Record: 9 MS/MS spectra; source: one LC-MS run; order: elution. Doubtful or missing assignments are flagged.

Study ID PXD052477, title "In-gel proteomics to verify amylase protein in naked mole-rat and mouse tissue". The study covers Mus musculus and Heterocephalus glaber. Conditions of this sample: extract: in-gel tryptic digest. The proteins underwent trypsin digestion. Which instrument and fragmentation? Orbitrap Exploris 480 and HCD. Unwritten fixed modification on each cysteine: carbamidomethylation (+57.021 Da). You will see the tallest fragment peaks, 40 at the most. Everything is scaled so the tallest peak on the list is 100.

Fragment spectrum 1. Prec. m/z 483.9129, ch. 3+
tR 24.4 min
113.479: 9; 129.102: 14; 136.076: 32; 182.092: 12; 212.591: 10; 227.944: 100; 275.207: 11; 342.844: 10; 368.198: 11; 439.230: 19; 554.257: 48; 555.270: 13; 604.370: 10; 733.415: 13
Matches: {"QASVAD(-h2o)YEETVKK": "45%", "QAS(-h2o)VADYEETVKK": "30%"}
Ions assigned, assuming the first:
113.479: 9 (unassigned); 129.102: 14 (y1-H2O); 136.076: 32 (imm(Y)); 182.092: 12 (b2-H2O); 212.591: 10 (unassigned); 227.944: 100 (unassigned); 275.207: 11 (y2); 342.844: 10 (unassigned); 368.198: 11 (b4-H2O); 439.230: 19 (b5-H2O); 554.257: 48 (b6); 555.270: 13 (unassigned); 604.370: 10 (y5); 733.415: 13 (y6)

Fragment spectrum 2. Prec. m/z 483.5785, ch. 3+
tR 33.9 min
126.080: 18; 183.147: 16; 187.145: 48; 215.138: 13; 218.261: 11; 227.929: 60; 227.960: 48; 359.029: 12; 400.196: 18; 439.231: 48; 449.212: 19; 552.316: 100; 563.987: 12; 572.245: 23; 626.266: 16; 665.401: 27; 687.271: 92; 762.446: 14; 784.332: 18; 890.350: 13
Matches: {"RQN(deam)GDDPLLTYR": "90%", "RQ(deam)NGDDPLLTYR": "10%"}
Ions assigned, assuming the first:
126.080: 18 (unassigned); 183.147: 16 (unassigned); 187.145: 48 (internal LT-CO); 215.138: 13 (internal LT); 218.261: 11 (unassigned); 227.929: 60 (unassigned); 227.960: 48 (unassigned); 359.029: 12 (unassigned); 400.196: 18 (b3); 439.231: 48 (y3); 449.212: 19 (b8(2+)); 552.316: 100 (y4); 563.987: 12 (unassigned); 572.245: 23 (b5); 626.266: 16 (unassigned); 665.401: 27 (y5); 687.271: 92 (b6); 762.446: 14 (y6); 784.332: 18 (b7); 890.350: 13 (unassigned)

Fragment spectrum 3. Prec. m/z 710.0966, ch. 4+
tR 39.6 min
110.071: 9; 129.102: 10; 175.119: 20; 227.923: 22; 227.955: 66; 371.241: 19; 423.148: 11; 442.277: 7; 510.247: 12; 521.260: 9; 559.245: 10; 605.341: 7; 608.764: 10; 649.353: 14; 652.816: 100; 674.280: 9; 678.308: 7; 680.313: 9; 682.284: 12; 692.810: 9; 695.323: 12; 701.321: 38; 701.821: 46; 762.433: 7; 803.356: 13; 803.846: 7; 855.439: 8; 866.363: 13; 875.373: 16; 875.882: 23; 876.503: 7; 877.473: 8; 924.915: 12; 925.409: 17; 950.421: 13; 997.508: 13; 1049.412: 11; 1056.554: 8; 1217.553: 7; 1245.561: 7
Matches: {"TREGN(deam)DLYHEM(ox)IESGVINLKDATSK": "85%"}
Ions assigned:
110.071: 9 (imm(H)); 129.102: 10 (y1-H2O); 175.119: 20 (unassigned); 227.923: 22 (unassigned); 227.955: 66 (unassigned); 371.241: 19 (unassigned); 423.148: 11 (unassigned); 442.277: 7 (unassigned); 510.247: 12 (unassigned); 521.260: 9 (y5); 559.245: 10 (b5); 605.341: 7 (unassigned); 608.764: 10 (b10(2+)); 649.353: 14 (y6); 652.816: 100 (unassigned); 674.280: 9 (b6); 678.308: 7 (unassigned); 680.313: 9 (unassigned); 682.284: 12 (b11(2+)); 692.810: 9 (unassigned); 695.323: 12 (unassigned); 701.321: 38 (unassigned); 701.821: 46 (unassigned); 762.433: 7 (y7); 803.356: 13 (b13(2+)); 803.846: 7 (unassigned); 855.439: 8 (unassigned); 866.363: 13 (b15-H2O(2+)); 875.373: 16 (b15(2+)); 875.882: 23 (b15(2+) isotope); 876.503: 7 (unassigned); 877.473: 8 (unassigned); 924.915: 12 (b16(2+)); 925.409: 17 (b16(2+) isotope); 950.421: 13 (b8); 997.508: 13 (unassigned); 1049.412: 11 (unassigned); 1056.554: 8 (unassigned); 1217.553: 7 (y22-NH3(2+)); 1245.561: 7 (unassigned)

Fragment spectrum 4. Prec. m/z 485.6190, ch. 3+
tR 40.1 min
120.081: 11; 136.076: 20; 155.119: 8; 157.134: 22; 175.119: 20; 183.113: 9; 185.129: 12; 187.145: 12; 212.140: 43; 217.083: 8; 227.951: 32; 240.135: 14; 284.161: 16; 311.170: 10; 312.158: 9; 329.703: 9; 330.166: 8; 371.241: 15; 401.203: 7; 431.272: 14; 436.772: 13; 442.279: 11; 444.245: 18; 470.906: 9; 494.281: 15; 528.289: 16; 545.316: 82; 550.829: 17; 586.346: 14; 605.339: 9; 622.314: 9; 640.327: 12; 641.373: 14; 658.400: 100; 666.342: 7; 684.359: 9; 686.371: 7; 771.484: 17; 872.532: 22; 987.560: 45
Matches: {"T(-h2o)SIAIDTIINQKR": "55%", "TS(-h2o)IAIDTIINQKR": "30%"}
Ions assigned, assuming the first:
120.081: 11 (unassigned); 136.076: 20 (unassigned); 155.119: 8 (unassigned); 157.134: 22 (internal IA-CO); 175.119: 20 (y1); 183.113: 9 (unassigned); 185.129: 12 (internal IA); 187.145: 12 (unassigned); 212.140: 43 (unassigned); 217.083: 8 (internal DT); 227.951: 32 (unassigned); 240.135: 14 (unassigned); 284.161: 16 (b3); 311.170: 10 (unassigned); 312.158: 9 (internal IDT-H2O); 329.703: 9 (y5(2+)); 330.166: 8 (internal IDT); 371.241: 15 (unassigned); 401.203: 7 (internal AIDT); 431.272: 14 (y3); 436.772: 13 (y7(2+)); 442.279: 11 (unassigned); 444.245: 18 (unassigned); 470.906: 9 (unassigned); 494.281: 15 (y8(2+)); 528.289: 16 (y4-NH3); 545.316: 82 (y4); 550.829: 17 (y9(2+)); 586.346: 14 (y10(2+)); 605.339: 9 (unassigned); 622.314: 9 (unassigned); 640.327: 12 (unassigned); 641.373: 14 (y5-NH3); 658.400: 100 (y5); 666.342: 7 (b7-H2O); 684.359: 9 (b7); 686.371: 7 (unassigned); 771.484: 17 (y6); 872.532: 22 (y7); 987.560: 45 (y8)

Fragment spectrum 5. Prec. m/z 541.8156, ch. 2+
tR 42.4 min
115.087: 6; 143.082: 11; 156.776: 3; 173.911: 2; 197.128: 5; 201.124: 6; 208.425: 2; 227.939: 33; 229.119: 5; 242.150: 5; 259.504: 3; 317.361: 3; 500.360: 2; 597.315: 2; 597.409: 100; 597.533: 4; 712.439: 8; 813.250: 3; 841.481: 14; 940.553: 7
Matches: {"AAVEDPRVLL": "99%"}
Ions assigned:
115.087: 6 (a2); 143.082: 11 (b2); 156.776: 3 (unassigned); 173.911: 2 (unassigned); 197.128: 5 (unassigned); 201.124: 6 (internal VE-CO); 208.425: 2 (unassigned); 227.939: 33 (unassigned); 229.119: 5 (internal VE); 242.150: 5 (b3); 259.504: 3 (unassigned); 317.361: 3 (unassigned); 500.360: 2 (y4); 597.315: 2 (unassigned); 597.409: 100 (y5); 597.533: 4 (unassigned); 712.439: 8 (y6); 813.250: 3 (unassigned); 841.481: 14 (y7); 940.553: 7 (y8)

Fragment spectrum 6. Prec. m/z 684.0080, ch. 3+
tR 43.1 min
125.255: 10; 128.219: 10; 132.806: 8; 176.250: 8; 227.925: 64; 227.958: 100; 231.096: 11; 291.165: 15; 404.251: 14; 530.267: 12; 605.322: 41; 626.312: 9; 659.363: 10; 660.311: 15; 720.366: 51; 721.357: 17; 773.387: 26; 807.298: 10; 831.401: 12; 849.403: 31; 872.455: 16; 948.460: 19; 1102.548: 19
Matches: {"DKGPDFLVTEVEN(deam)GGSLGSK": "90%"}
Ions assigned:
125.255: 10 (unassigned); 128.219: 10 (unassigned); 132.806: 8 (unassigned); 176.250: 8 (unassigned); 227.925: 64 (unassigned); 227.958: 100 (unassigned); 231.096: 11 (internal TE); 291.165: 15 (y3); 404.251: 14 (y4); 530.267: 12 (unassigned); 605.322: 41 (y7); 626.312: 9 (unassigned); 659.363: 10 (unassigned); 660.311: 15 (b6); 720.366: 51 (y8); 721.357: 17 (unassigned); 773.387: 26 (b7); 807.298: 10 (unassigned); 831.401: 12 (unassigned); 849.403: 31 (y9); 872.455: 16 (b8); 948.460: 19 (y10); 1102.548: 19 (b10)

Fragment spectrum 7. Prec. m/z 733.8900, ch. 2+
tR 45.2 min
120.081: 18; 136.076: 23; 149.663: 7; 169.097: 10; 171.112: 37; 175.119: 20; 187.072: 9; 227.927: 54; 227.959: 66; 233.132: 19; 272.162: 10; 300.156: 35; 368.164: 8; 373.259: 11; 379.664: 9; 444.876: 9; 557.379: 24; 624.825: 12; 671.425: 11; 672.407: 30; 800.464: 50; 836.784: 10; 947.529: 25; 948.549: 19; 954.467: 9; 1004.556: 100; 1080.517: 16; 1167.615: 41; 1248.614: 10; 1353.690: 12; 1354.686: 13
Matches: {"LGEYGFQN(deam)ALVVR": "90%", "LGEYGFQ(deam)NALVVR": "10%"}
Ions assigned, assuming the first:
120.081: 18 (imm(F)); 136.076: 23 (imm(Y)); 149.663: 7 (unassigned); 169.097: 10 (unassigned); 171.112: 37 (b2); 175.119: 20 (y1); 187.072: 9 (internal GE); 227.927: 54 (unassigned); 227.959: 66 (unassigned); 233.132: 19 (unassigned); 272.162: 10 (a3); 300.156: 35 (b3); 368.164: 8 (internal YGF); 373.259: 11 (y3); 379.664: 9 (unassigned); 444.876: 9 (unassigned); 557.379: 24 (y5); 624.825: 12 (unassigned); 671.425: 11 (unassigned); 672.407: 30 (y6); 800.464: 50 (y7); 836.784: 10 (unassigned); 947.529: 25 (y8); 948.549: 19 (unassigned); 954.467: 9 (unassigned); 1004.556: 100 (y9); 1080.517: 16 (unassigned); 1167.615: 41 (y10); 1248.614: 10 (unassigned); 1353.690: 12 (y12); 1354.686: 13 (y12 isotope)

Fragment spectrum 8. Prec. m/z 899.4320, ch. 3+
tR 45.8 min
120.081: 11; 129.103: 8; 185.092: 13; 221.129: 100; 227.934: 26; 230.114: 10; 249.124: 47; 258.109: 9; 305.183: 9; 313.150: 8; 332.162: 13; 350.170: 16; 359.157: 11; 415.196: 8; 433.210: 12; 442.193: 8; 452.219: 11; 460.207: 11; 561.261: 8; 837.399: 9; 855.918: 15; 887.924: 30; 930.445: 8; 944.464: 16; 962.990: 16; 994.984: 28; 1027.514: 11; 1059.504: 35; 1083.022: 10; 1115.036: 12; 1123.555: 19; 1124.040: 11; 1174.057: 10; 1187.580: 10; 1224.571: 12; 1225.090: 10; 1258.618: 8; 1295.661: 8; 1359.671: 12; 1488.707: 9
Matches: {"TFTTQETITNAETAKEW(diox)FLM(ox)SAK": "85%"}
Ions assigned:
120.081: 11 (imm(F)); 129.103: 8 (y1-H2O); 185.092: 13 (unassigned); 221.129: 100 (a2); 227.934: 26 (unassigned); 230.114: 10 (internal TQ); 249.124: 47 (b2); 258.109: 9 (internal QE); 305.183: 9 (y3); 313.150: 8 (unassigned); 332.162: 13 (b3-H2O); 350.170: 16 (b3); 359.157: 11 (internal TQE); 415.196: 8 (unassigned); 433.210: 12 (b4-H2O); 442.193: 8 (unassigned); 452.219: 11 (y4); 460.207: 11 (internal TTQE); 561.261: 8 (b5-H2O); 837.399: 9 (y14(2+)); 855.918: 15 (y15-CH4SO(2+)); 887.924: 30 (y15(2+)); 930.445: 8 (y7); 944.464: 16 (y16(2+)); 962.990: 16 (y17-CH4SO(2+)); 994.984: 28 (y17(2+)); 1027.514: 11 (y18-CH4SO(2+)); 1059.504: 35 (y18(2+)); 1083.022: 10 (unassigned); 1115.036: 12 (y19-NH3(2+)); 1123.555: 19 (unassigned); 1124.040: 11 (unassigned); 1174.057: 10 (y20(2+)); 1187.580: 10 (y9); 1224.571: 12 (y21(2+)); 1225.090: 10 (unassigned); 1258.618: 8 (y10); 1295.661: 8 (y11-CH4SO); 1359.671: 12 (y11); 1488.707: 9 (y12)

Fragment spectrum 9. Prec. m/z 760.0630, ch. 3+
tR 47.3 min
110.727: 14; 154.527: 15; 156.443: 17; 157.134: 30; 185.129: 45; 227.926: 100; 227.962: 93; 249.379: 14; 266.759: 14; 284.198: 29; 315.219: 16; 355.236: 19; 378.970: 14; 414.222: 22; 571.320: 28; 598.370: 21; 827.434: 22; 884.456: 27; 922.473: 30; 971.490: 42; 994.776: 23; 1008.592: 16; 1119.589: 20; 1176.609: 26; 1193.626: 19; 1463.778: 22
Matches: {"ALVAIGTHDLDSLSGPFTYTAK isolated at M+1": "90%"}
Ions assigned:
110.727: 14 (unassigned); 154.527: 15 (unassigned); 156.443: 17 (unassigned); 157.134: 30 (a2); 185.129: 45 (b2); 227.926: 100 (unassigned); 227.962: 93 (unassigned); 249.379: 14 (unassigned); 266.759: 14 (unassigned); 284.198: 29 (b3); 315.219: 16 (unassigned); 355.236: 19 (b4); 378.970: 14 (unassigned); 414.222: 22 (y7(2+)); 571.320: 28 (unassigned); 598.370: 21 (unassigned); 827.434: 22 (y7); 884.456: 27 (y8); 922.473: 30 (unassigned); 971.490: 42 (y9); 994.776: 23 (unassigned); 1008.592: 16 (unassigned); 1119.589: 20 (unassigned); 1176.609: 26 (unassigned); 1193.626: 19 (b12); 1463.778: 22 (unassigned)